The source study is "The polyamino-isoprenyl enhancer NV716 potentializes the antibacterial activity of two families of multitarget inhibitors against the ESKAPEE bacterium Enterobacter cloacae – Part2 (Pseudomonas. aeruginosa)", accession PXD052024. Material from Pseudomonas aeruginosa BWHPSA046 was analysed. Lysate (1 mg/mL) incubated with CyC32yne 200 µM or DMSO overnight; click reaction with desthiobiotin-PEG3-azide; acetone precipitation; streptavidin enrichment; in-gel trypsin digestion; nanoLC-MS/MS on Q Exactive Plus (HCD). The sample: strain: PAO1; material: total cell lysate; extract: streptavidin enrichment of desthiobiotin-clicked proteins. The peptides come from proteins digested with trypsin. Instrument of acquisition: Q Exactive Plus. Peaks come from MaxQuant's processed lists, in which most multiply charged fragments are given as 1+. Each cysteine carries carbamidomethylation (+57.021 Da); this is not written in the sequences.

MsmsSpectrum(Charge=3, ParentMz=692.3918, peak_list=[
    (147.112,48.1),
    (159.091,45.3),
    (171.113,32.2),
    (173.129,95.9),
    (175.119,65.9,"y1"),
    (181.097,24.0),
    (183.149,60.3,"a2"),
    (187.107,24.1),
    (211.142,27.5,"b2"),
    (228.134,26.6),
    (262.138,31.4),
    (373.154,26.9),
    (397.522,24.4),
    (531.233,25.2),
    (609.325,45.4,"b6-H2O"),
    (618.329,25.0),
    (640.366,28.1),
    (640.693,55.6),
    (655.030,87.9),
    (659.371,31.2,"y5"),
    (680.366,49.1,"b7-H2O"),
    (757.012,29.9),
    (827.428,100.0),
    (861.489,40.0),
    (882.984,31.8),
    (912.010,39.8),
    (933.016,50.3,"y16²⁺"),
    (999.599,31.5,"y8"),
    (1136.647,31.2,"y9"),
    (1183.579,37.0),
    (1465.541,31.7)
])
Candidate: LPTTDVAQIHQLVIK[Carbamyl]EAR - 30%
Measured neutral mass: 2074.154 Da